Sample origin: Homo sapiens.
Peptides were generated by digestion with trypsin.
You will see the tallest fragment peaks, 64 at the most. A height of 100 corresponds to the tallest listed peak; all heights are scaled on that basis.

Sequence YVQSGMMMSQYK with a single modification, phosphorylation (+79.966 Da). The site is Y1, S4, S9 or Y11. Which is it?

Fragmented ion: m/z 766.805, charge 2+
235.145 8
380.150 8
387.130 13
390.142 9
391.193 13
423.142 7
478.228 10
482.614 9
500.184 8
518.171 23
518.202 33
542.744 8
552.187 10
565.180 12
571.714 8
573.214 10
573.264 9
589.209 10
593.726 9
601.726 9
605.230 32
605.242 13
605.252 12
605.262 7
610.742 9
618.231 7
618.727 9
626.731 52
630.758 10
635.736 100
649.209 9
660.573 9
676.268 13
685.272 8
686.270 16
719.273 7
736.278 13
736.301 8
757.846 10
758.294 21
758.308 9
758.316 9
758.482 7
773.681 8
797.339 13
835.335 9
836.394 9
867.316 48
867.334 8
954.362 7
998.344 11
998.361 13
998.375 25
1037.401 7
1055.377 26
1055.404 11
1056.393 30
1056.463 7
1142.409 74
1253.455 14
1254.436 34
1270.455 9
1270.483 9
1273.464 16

Y11 accounts for y2 at 390.142 and y3 at 518.202, which S9 cannot do. Placement on Y11 fits y3 at 518.202, y4 at 605.230 and y6 at 867.316; placement on S4 does not. The ions y10++ at 635.736, y6 at 867.316 and y9 at 1142.409 fit Y11 and not Y1. The site of modification is Y11; the peptide is YVQSGMMMSQY(ph)K.

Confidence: 99%
Interpreted peaks: 235.145 = a2; 390.142 = y2; 391.193 = b3; 478.228 = b4; 518.202 = y3; 571.714 = y9++; 605.230 = y4; 626.731 = y10-H2O++; 635.736 = y10++; 676.268 = y11-H2O++; 685.272 = y11++; 736.278 = y5; 758.294 = precursor-NH3++; 797.339 = b7; 867.316 = y6; 998.361 = y7; 998.375 = b9-NH3; 1055.377 = y8; 1142.409 = y9; 1253.455 = y10-NH3; 1270.455 = y10